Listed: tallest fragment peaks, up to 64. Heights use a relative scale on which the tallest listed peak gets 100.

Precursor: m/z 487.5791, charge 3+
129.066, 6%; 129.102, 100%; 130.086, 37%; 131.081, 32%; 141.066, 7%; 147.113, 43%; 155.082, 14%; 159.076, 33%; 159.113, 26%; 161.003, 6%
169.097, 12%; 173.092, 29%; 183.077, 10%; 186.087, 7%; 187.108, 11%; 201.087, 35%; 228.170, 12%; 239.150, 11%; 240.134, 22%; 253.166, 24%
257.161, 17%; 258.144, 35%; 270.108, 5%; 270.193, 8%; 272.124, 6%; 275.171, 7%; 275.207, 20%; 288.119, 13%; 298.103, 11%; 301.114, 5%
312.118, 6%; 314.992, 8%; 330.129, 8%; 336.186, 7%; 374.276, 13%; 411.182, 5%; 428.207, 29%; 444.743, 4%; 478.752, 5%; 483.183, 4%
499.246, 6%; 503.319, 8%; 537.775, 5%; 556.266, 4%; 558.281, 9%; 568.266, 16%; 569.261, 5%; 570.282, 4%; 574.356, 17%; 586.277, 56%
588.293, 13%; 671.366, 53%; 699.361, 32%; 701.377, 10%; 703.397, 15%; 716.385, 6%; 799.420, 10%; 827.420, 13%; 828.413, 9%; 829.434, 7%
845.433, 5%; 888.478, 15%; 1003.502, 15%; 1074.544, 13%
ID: VSAEADGQEAEVKK
Confidence: 99%
PTMs: none | Elemental formula: C60H101N17O25 | Monoisotopic mass: 1459.7155 Da | Backbone bonds with an ion: 11 of 13 | Observed mass: 1459.715 Da | Order not shown by the fragments: V1-S2, G7-Q8
Matched peaks: 129.102 y1-H2O+, 130.086 y1-NH3+, 147.113 y1+, 159.113 a2+, 169.097 b2-H2O+, 187.108 b2+, 240.134 b3-H2O+, 258.144 b3+, 270.108 internal SAE-H2O, 272.124 internal AEA, 275.207 y2+, 288.119 internal SAE, 301.114 internal DGQ, 312.118 internal EAE-H2O, 330.129 internal EAE, 374.276 y3+, 444.743 y8++, 503.319 y4+, 537.775 y10++, 574.356 y5+, 703.397 y6+, 888.478 y8+, 1003.502 y9+, 1074.544 y10+

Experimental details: Sample: Treponema denticola ATCC 35405. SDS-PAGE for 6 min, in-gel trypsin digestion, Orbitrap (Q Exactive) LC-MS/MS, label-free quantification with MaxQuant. Sample details: strain: ATCC 35405. Proteins were digested with trypsin. The measurements used Q Exactive as the mass spectrometer and HCD for fragmentation.